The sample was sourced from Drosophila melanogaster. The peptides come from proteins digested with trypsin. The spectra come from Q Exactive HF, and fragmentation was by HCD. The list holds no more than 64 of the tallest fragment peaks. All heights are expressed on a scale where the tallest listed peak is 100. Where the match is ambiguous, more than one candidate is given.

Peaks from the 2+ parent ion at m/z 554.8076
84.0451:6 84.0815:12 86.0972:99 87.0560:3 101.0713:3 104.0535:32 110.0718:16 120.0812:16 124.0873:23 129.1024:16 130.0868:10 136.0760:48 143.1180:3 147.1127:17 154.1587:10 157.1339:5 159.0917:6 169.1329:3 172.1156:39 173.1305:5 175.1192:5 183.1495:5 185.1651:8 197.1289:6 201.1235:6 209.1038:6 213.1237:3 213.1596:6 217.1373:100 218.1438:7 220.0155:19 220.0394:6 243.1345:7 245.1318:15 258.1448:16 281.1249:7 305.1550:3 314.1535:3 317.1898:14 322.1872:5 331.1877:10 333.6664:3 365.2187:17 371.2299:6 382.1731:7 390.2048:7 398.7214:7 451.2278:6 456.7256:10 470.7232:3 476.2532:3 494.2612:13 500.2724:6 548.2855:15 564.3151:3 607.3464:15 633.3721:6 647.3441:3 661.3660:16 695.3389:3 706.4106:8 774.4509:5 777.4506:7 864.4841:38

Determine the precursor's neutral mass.
From (m/z − 1.00728) × 2 we get 1107.601 Da.

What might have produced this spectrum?
MLSAVIEFAK
Estimated probability: 0.99
Runners-up: none

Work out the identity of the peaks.
y1 +K: 147.1127
y3 +FA: 365.2187
y4 +E: 494.2612
y5 +I: 607.3464
y6 +V: 706.4106
y7 +A: 777.4506
y8 +S: 864.4841
b2 +ML: 245.1318
y1-H2O: 129.1024
y1-NH3: 130.0868
y2-NH3: 201.1235
y4-H2O: 476.2532
b3-H2O: 314.1535
a2: 217.1373
int VI-CO: 185.1651
int VI: 213.1596
int IE: 243.1345
int SAV: 258.1448
int LSAV: 371.2299
int IEF: 390.2048
imm(E-H2O): 84.0451
imm(K-NH3): 84.0815
imm(L/I): 86.0972
imm(M): 104.0535
imm(F): 120.0812

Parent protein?
Acetylcholinesterase (Ace, P07140), residues 547 to 556.

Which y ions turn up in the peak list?
y1, y3, y4, y5, y6, y7 and y8.

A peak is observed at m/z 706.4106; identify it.
m/z: 706.4106 | Ion: y6 | Description: the last 6 residues (VIEFAK), charge 1+